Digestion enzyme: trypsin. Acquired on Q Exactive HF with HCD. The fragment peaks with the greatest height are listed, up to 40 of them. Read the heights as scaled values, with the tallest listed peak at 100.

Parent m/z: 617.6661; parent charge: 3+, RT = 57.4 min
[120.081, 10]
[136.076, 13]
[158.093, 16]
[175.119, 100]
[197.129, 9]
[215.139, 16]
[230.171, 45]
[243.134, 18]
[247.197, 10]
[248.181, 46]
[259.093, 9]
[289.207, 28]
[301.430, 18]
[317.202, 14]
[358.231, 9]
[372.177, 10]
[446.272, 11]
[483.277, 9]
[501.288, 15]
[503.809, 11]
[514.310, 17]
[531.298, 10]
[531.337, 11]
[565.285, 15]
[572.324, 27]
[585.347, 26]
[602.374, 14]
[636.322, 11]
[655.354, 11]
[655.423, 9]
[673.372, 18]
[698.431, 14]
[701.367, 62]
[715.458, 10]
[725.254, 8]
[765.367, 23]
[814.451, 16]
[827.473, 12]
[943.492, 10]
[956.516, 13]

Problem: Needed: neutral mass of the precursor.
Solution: 1849.976 Da [(m/z − 1.00728) × 3].

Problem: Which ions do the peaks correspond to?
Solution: y1 +R (175.12) | y4 +SIR (531.34) | y5 +A (602.37) | y6 +L (715.46) | y6^2 (358.23) | b1 +[TMT6plex]-S (317.20) | b3 +M[Oxidation]T (565.29) | b4 +A (636.32) | b5 +E (765.37) | y1-NH3 (158.09) | y4-NH3 (514.31) | y5-NH3 (585.35) | y6-NH3 (698.43) | y7-NH3 (827.47) | y8-NH3 (956.52) | b3-CH4SO (501.29) | b4-CH4SO (572.32) | b5-CH4SO (701.37) | b6-CH4SO (814.45) | b7-CH4SO (943.49) | a1 (289.21) | internal EL-CO (215.14) | internal EL (243.13) | internal EE (259.09) | internal ELE (372.18) | intact tag (230.17)

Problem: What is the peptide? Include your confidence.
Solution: {"[TMT6plex]-SM[Oxidation]TAELEELASIRR": 0.99}